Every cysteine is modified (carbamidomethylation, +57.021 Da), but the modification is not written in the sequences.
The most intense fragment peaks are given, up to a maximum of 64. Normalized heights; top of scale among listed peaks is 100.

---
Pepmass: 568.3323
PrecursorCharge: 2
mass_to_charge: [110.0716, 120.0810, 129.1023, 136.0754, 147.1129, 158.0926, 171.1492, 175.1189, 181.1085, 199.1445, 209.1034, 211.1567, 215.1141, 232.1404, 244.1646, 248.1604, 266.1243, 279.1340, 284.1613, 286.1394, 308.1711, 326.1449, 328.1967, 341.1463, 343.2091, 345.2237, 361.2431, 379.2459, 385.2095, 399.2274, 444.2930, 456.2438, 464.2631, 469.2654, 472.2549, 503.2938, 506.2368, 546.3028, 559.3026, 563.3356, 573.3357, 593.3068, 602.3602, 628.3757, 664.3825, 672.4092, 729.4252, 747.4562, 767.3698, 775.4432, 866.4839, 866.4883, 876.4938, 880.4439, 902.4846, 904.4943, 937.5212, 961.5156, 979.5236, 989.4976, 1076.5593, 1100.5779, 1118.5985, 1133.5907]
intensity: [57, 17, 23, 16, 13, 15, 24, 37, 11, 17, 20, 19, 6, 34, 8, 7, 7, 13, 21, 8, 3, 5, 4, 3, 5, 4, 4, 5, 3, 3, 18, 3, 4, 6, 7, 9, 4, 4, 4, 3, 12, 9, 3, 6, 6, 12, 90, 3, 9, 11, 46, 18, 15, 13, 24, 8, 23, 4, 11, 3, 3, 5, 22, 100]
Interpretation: VVAHGVEVAVR, probability 0.99
Modified residues: none; Formula: C50H86N16O14; Theoretical neutral mass: 1134.6509 Da; Mass error: -0.8 ppm; Share of listed intensity explained: 46%; Cleavages seen: 8 of 10; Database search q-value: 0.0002; Precursor neutral mass: 1134.650 Da
Ions assigned: y1 = 175.1189, y3 = 345.2237, y4 = 444.2930, y5 = 573.3357, y6 = 672.4092, y7 = 729.4252, y8 = 866.4839, y9 = 937.5212, y9(2+) = 469.2654, b2 = 199.1445, b5 = 464.2631, b6 = 563.3356, y1-17 = 158.0926, y3-17 = 328.1967, a2 = 171.1492, internal-AH-28 = 181.1085, internal-AH = 209.1034, internal-AHG = 266.1243, internal-GVE = 286.1394, internal-VAH = 308.1711, internal-GVEV = 385.2095, immonium H = 110.0716

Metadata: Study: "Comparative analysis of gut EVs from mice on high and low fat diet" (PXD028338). The sample is from Mus musculus. Small intestine cultured overnight in EV-depleted RPMI; EVs isolated from the conditioned medium by differential ultracentrifugation and sucrose cushion; FASP trypsin digestion; nano-LC C18 Orbitrap positive-mode data-dependent top-15 HCD MS/MS. The sample: material: small intestine-derived extracellular vesicles; treatment: high-fat diet; extract: ultracentrifugation and sucrose cushion EV pellet. Cleaved with trypsin. MS/MS acquired on Q Exactive HF.